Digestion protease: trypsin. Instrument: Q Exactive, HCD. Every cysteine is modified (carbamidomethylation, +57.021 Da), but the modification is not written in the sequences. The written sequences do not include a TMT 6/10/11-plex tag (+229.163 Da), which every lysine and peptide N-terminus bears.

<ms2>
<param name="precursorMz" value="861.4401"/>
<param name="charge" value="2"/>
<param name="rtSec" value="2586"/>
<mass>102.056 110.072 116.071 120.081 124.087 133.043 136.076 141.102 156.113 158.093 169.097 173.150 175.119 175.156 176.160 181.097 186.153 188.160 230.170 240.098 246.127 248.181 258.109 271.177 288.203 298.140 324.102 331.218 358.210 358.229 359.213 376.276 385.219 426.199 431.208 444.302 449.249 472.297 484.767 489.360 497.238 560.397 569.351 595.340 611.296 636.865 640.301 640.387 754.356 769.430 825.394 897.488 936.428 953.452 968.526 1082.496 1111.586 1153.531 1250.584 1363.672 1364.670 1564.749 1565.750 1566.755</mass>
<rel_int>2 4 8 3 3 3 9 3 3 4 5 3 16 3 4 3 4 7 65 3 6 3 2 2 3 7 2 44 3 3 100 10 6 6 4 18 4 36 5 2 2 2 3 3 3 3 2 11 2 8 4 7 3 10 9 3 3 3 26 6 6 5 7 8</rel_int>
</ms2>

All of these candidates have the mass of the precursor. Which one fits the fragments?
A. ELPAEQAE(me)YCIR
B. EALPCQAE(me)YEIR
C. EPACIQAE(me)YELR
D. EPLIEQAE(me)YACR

Choose A, ELPAEQAE(me)YCIR. b and y ion matches: 18 for A, 6 for B, 4 for C and 5 for D.

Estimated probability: 90%
Interpreted peaks: 102.056 -> immonium E, 133.043 -> immonium C(cam), 136.076 -> immonium Y, 141.102 -> PA-CO internal, 158.093 -> y(1)-NH3, 169.097 -> PA internal, 175.119 -> y(1), 230.170 -> cleaved tag, 240.098 -> EQ-H2O internal, 258.109 -> EQ internal, 271.177 -> y(2)-NH3, 288.203 -> y(2), 298.140 -> PAE internal, 324.102 -> YC internal, 331.218 -> a(1), 359.213 -> b(1), 426.199 -> PAEQ internal, 431.208 -> y(3)-NH3, 444.302 -> a(2), 472.297 -> b(2), 497.238 -> PAEQA internal, 569.351 -> b(3), 611.296 -> y(4), 640.387 -> b(4), 754.356 -> y(5), 769.430 -> b(5), 825.394 -> y(6), 897.488 -> b(6), 936.428 -> y(7)-NH3, 953.452 -> y(7), 968.526 -> b(7), 1082.496 -> y(8), 1111.586 -> b(8), 1153.531 -> y(9), 1250.584 -> y(10), 1363.672 -> y(11), 1364.670 -> y(11) M+1